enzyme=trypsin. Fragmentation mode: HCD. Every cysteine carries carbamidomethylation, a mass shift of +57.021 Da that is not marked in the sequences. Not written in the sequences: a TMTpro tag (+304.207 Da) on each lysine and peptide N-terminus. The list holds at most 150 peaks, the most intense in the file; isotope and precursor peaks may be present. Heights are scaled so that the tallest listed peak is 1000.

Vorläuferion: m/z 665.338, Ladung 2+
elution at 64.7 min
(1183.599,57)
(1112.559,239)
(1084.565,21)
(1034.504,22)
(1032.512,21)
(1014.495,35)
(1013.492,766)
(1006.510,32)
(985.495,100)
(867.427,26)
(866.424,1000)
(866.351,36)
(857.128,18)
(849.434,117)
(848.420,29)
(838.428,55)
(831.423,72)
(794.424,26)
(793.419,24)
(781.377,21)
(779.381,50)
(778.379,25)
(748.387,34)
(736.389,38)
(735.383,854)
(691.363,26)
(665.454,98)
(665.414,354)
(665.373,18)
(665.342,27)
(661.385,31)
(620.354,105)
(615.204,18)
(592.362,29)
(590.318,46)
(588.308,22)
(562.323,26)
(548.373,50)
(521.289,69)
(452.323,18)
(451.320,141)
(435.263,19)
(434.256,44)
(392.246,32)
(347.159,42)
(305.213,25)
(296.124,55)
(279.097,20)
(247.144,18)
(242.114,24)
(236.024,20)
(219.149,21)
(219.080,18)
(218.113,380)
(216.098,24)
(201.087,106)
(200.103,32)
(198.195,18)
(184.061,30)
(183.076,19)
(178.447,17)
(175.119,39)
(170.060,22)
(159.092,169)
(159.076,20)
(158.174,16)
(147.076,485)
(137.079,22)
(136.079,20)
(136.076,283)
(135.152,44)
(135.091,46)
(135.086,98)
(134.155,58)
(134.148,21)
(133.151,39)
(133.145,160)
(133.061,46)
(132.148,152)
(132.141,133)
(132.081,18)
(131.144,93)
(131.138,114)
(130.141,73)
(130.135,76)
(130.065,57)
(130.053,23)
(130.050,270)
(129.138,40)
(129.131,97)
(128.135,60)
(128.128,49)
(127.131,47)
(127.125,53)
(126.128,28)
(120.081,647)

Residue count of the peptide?
9 residues long.

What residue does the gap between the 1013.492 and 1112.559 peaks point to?
Taking the difference yields 99.067, in agreement with valine (V), residue mass 99.068.

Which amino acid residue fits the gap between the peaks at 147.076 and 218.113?
The two peaks differ by 71.037; this matches alanine (A), residue mass 71.037.

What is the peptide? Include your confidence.
1) SEVDMFVAQ (prob. 0.99)

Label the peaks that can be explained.
m/z 147.08: y1
m/z 218.11: y2
m/z 392.25: b1
m/z 521.29: b2
m/z 620.35: b3
m/z 735.38: b4
m/z 866.42: b5
m/z 1013.49: b6
m/z 1112.56: b7
m/z 1183.60: b8
m/z 200.10: y2-H2O
m/z 201.09: y2-NH3
m/z 848.42: b5-H2O
m/z 592.36: a3
m/z 838.43: a5
m/z 985.50: a6
m/z 1084.57: a7
m/z 219.15: internal FV-CO
m/z 247.14: internal FV
m/z 120.08: immonium F
m/z 305.21: intact tag
m/z 126.13: tag reporter
m/z 127.13: tag reporter
m/z 127.13: tag reporter
m/z 128.13: tag reporter
m/z 128.14: tag reporter
m/z 129.13: tag reporter
m/z 129.14: tag reporter
m/z 130.14: tag reporter
m/z 130.14: tag reporter
m/z 131.14: tag reporter
m/z 131.14: tag reporter
m/z 132.14: tag reporter
m/z 132.15: tag reporter
m/z 133.15: tag reporter
m/z 133.15: tag reporter
m/z 134.15: tag reporter
m/z 134.16: tag reporter
m/z 135.15: tag reporter
m/z 736.39: b4 isotope
m/z 867.43: b5 isotope
m/z 1014.50: b6 isotope

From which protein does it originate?
Golgi to ER traffic protein 4 homolog (Get4, Q9D1H7), residues 190 to 198.

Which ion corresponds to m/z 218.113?
The peak at m/z 218.113 is assigned to y2, which represents the last 2 residues (AQ), charge 1+.

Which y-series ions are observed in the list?
y1 and y2.